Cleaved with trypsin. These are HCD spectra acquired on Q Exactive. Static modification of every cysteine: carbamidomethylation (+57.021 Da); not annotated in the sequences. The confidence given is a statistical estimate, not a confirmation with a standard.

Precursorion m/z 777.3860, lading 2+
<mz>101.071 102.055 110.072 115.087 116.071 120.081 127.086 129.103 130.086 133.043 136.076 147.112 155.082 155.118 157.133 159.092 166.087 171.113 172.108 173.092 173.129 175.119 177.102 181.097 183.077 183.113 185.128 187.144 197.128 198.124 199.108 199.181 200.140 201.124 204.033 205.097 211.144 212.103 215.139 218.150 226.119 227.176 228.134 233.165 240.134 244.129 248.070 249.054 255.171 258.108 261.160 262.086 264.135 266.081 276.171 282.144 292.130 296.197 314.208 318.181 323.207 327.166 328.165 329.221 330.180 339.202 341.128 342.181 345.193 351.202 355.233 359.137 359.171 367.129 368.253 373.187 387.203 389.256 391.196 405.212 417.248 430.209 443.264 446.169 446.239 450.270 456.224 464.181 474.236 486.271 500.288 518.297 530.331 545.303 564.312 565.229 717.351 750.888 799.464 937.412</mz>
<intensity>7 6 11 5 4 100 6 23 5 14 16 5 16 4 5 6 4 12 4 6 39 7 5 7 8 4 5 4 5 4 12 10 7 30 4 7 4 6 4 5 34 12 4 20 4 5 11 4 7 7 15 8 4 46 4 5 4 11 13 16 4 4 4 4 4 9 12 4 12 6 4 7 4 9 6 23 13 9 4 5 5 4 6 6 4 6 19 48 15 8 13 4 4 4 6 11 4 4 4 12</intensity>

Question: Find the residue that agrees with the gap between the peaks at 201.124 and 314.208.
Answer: A gap of 113.084 fits leucine or isoleucine (L/I), residue mass 113.084.

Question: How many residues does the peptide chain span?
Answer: 15 residues.

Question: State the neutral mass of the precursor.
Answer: Mass (neutral) 1552.757 Da, computed as (m/z − 1.00728) × 2.

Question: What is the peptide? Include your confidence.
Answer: SILFGVPGAFTPTCS
Est. probability: 99%

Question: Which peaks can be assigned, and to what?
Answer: 120.081 -> imm F; 133.043 -> imm C(cam); 173.129 -> a2; 183.113 -> b2-H2O; 201.124 -> b2; 226.119 -> int PGA; 248.070 -> y2-H2O; 266.081 -> y2; 296.197 -> b3-H2O; 314.208 -> b3; 318.181 -> int LFG; 341.128 -> int PTC-H2O; 359.137 -> int PTC; 367.129 -> y3; 373.187 -> int PGAF; 417.248 -> int LFGV; 443.264 -> b4-H2O; 446.169 -> y4-H2O; 464.181 -> y4; 474.236 -> int PGAFT; 500.288 -> b5-H2O; 518.297 -> b5; 565.229 -> y5; 937.412 -> y9